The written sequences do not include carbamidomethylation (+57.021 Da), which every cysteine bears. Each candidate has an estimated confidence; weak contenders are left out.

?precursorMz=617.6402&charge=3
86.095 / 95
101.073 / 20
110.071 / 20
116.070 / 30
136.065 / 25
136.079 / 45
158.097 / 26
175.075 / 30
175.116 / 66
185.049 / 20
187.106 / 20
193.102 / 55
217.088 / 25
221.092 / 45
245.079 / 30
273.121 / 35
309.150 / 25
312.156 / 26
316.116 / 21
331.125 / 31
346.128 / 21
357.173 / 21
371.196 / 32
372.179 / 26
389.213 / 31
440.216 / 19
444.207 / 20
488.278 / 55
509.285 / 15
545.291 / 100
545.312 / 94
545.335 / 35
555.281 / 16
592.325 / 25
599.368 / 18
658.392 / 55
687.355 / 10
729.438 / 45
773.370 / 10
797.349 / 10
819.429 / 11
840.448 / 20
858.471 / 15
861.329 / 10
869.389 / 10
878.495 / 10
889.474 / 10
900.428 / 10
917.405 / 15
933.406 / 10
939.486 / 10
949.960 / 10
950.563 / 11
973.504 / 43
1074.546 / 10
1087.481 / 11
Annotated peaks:
- 86.095: Imm-L/I
- 101.073: Imm-Q
- 175.116: y1
- 221.092: b2
- 273.121: y2-NH3
- 316.116: int DEA
- 331.125: int SDQ
- 346.128: int TDE
- 371.196: int EAIG
- 389.213: y3
- 444.207: int ISDQ
- 488.278: y4
- 545.312: y5
- 658.392: y6
- 729.438: y7
- 840.448: y8-H2O
- 858.471: y8
- 973.504: y9
- 1074.546: y10
Peptide: GYISDQLTDEAIGVVDR, secure
Molecular formula: C79H127N21O30 | Precursor error: -3.8 ppm | Share of listed intensity explained: 48% | Source protein: Uncharacterized sulfatase YdeN (ydeN, P77318) | Protein's organism: Escherichia coli | Observed mass: 1849.899 Da

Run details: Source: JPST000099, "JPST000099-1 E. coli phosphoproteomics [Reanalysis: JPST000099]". The material is from Escherichia coli. Protease used: trypsin. Spectra from TripleTOF 5600.